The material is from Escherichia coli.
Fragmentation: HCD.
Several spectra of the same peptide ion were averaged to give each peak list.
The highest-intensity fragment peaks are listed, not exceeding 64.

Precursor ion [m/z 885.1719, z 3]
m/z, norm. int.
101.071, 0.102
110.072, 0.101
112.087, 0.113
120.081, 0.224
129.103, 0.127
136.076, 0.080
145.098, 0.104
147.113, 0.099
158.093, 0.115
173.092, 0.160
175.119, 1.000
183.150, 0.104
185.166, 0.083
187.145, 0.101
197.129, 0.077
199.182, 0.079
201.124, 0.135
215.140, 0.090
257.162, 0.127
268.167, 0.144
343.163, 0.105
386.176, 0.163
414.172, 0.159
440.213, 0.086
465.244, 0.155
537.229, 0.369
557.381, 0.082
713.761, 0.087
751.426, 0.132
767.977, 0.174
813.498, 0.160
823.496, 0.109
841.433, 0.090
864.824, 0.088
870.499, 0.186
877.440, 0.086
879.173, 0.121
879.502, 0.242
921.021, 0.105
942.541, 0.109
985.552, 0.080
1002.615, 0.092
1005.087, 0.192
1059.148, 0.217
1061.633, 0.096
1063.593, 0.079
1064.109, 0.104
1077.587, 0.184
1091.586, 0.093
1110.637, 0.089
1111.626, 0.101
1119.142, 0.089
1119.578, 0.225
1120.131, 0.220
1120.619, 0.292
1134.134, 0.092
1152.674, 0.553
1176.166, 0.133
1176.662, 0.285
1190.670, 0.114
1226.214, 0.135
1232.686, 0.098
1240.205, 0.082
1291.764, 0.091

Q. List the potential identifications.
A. ATINDIGGILELIRPLEQQGILVR and a sodium ion in place of a proton (+21.982 Da), position not fixed by the fragments, near certain

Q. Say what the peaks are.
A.
- imm Q, 101.071
- imm R-NH3, 112.087
- a2, 145.098
- y1-NH3, 158.093
- b2, 173.092
- y1, 175.119
- TI-CO internal, 187.145
- TI-H2O internal, 197.129
- TI internal, 215.140
- y2-NH3, 257.162
- b3-H2O, 268.167
- EQQ internal, 386.176
- b5, 537.229
- y5, 557.381
- b14++, 751.426
- y13++, 767.977
- y7, 813.498
- y14-H2O++, 823.496
- b9, 877.440
- parent-H2O+++, 879.173
- parent-NH3+++, 879.502
- b17++, 921.021
- y8, 942.541
- y18++, 1002.615
- y19++, 1059.148
- b20++, 1077.587
- a11, 1091.586
- y20-NH3++, 1119.142
- b11, 1119.578
- b21++, 1134.134
- y10, 1152.674
- y21-NH3++, 1176.166
- y21-NH3++ isotope, 1176.662
- b22++, 1190.670
- b23++, 1240.205
- y23++, 1291.764

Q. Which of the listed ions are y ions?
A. y1, y5, y7, y8, y10, y13, y18, y19 and y23.

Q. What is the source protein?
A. Amino-acid acetyltransferase (argA, P0A6C5), residues 301 to 324.

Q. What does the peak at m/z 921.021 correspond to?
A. The peak at m/z 921.021 is b17++: the first 17 residues (ATINDIGGILELIRPLE), charge 2+.

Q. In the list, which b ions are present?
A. b2, b5, b9, b11, b14, b17, b20, b21, b22 and b23.